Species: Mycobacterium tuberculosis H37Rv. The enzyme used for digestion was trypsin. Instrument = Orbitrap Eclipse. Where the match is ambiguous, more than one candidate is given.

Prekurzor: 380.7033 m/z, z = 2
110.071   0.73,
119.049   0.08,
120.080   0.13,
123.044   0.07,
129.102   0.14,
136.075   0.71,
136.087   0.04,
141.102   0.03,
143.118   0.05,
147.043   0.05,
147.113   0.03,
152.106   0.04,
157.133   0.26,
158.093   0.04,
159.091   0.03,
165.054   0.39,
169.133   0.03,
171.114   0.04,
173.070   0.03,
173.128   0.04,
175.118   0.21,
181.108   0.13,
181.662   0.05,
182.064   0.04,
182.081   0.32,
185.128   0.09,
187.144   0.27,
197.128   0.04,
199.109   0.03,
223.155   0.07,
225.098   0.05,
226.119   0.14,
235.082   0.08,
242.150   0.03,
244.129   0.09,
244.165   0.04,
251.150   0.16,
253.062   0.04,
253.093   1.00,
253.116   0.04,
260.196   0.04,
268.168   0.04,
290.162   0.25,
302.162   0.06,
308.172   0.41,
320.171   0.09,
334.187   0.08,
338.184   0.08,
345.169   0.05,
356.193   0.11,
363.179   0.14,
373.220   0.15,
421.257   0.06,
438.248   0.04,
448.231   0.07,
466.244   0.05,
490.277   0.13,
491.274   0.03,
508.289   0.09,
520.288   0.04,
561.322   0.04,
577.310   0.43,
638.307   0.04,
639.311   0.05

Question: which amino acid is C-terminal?
That is tyrosine (Y).

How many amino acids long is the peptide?
7 amino acid residues.

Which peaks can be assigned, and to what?
ion	m/z
y1	182.081
y2	253.116
b2	171.114
b3	308.172
b4	421.257
b5	508.289
b6++	290.162
b5-H2O	490.277
b6-H2O	561.322
a2	143.118
int(HIS-H2O)	320.171
int(HIS)	338.184
immonium H	110.071
immonium Y	136.075

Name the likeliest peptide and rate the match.
GIHISAY
Reliability: 90%

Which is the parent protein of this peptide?
Enoyl-[acyl-carrier-protein] reductase [NADH] (inhA, P9WGR1), residues 119 to 125.

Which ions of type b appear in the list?
b2, b3, b4, b5 and b6.